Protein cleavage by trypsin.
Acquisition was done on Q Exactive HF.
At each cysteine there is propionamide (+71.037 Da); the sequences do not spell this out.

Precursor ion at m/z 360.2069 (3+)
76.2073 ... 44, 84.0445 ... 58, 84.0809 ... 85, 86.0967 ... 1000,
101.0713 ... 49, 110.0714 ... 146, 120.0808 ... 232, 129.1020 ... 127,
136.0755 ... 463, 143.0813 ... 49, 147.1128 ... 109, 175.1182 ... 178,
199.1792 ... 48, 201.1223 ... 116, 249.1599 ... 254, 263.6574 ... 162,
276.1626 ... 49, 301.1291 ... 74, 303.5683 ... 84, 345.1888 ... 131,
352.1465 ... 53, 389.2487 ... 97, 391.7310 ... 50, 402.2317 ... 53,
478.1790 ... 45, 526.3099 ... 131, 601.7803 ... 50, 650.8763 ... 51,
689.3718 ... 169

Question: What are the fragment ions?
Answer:
175.1182  y1 +R
276.1626  y2 +T
389.2487  y3 +I
526.3099  y4 +H
263.6574  y4(2+)
689.3718  y5 +Y
345.1888  y5(2+)
249.1599  a2
301.1291  internal YH
86.0967  L/I immonium
110.0714  H immonium
136.0755  Y immonium

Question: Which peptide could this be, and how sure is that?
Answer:
1. LYIYHITR (confidence 99%)

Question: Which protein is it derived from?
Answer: Family with sequence similarity 91 member A1 (FAM91A1, A0AAA9TVP9), residues 536 to 543.

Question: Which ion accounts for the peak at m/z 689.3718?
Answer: The peak at m/z 689.3718 belongs to y5, i.e. the last 5 residues (YHITR), charge 1+.